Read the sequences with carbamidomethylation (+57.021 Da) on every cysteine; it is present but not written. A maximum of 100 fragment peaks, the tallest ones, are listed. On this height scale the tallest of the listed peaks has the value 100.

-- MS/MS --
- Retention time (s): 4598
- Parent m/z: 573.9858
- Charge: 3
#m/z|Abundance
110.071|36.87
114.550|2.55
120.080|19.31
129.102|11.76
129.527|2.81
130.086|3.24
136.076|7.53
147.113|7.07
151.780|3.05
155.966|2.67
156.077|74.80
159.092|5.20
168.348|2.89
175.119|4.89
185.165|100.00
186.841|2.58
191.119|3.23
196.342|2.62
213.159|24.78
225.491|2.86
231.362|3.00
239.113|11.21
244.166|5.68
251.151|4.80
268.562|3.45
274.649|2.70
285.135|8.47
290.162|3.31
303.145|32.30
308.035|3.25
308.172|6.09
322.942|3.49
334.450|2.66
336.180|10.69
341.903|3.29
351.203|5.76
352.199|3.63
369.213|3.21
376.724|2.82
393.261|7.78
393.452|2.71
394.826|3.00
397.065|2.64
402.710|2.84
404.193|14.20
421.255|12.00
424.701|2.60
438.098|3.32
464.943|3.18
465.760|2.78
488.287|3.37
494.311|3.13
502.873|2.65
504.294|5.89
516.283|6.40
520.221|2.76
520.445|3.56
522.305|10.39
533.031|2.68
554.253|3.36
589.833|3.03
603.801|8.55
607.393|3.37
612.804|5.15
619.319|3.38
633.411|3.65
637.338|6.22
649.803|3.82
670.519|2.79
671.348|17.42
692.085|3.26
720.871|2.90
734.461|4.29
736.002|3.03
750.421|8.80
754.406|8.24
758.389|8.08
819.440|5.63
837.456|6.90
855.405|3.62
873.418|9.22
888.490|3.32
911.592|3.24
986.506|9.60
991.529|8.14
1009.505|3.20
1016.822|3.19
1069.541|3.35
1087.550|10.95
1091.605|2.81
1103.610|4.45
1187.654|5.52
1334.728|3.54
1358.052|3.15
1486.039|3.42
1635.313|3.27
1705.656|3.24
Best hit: LVLGLHTLDSPGLTFH (firm, 99%)
Chemical formula: C80H126N20O22
Theoretical neutral mass: 1718.9356 Da
Organism: Homo sapiens
Residues whose order the peaks leave open: L1-V2, L3-L5, P11-L13
Explained peaks:
| m/z | ion |
|---|---|
| 156.08 | y1 |
| 303.15 | y2 |
| 404.19 | y3 |
| 671.35 | y6 |
| 336.18 | y6^2+ |
| 758.39 | y7 |
| 873.42 | y8 |
| 986.51 | y9 |
| 1087.55 | y10 |
| 612.80 | y11^2+ |
| 754.41 | y14^2+ |
| 213.16 | b2 |
| 633.41 | b6 |
| 734.46 | b7 |
| 285.14 | y2-H2O |
| 855.41 | y8-H2O |
| 1069.54 | y10-H2O |
| 603.80 | y11-H2O^2+ |
| 185.17 | a2 |
| 239.11 | internal HT |
| 251.15 | internal LH |
| 308.17 | internal GLH |
| 352.20 | internal LHT |
| 369.21 | internal PGLT |
| 421.26 | internal LGLH |
| 516.28 | internal PGLTF |
| 110.07 | Imm-H |
| 120.08 | Imm-F |

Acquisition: Taxonomy: Homo sapiens. Conditions of this sample: clinical group: histologically normal; time: adult; material: CD8+ T cells; extract: SDS-PAGE gel protein fractionation; method: gel fractionation, LTQ Orbitrap Elite; fraction: 19. Fragmentation method: HCD.